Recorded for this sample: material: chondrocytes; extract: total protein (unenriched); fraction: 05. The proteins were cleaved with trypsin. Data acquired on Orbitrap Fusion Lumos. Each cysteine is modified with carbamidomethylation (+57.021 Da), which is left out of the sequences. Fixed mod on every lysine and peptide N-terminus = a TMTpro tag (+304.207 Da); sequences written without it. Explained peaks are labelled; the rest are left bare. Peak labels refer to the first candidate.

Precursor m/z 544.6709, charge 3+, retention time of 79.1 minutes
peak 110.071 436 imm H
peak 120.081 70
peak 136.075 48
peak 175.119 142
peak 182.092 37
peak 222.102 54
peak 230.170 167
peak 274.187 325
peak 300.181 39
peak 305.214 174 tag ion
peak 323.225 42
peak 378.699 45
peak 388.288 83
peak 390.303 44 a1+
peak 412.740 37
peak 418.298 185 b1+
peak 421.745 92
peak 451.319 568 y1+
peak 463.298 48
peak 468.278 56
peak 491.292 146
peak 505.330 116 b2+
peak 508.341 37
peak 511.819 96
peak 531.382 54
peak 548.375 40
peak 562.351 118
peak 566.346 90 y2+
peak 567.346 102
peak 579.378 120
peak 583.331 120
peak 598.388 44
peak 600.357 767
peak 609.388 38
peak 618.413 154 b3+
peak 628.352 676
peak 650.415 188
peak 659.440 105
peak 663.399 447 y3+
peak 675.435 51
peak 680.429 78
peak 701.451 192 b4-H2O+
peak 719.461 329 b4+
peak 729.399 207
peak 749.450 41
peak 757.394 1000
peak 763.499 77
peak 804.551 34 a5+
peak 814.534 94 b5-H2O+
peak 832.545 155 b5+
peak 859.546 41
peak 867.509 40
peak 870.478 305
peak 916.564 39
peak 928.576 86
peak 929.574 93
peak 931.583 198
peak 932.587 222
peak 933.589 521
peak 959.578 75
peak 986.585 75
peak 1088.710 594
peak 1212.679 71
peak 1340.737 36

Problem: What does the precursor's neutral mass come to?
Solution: 1630.991 Da, calculated as (m/z − 1.00728) × 3.

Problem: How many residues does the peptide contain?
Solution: 9 residues in total.

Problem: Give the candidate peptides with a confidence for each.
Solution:
1. LSLTLHPDK (99%)
Probably co-isolated: WHELLAQK (3+), giving y2+ 579.378, b2+ 628.352, y3+ 650.415, b3+ 757.394, y4+ 763.499, b4+ 870.478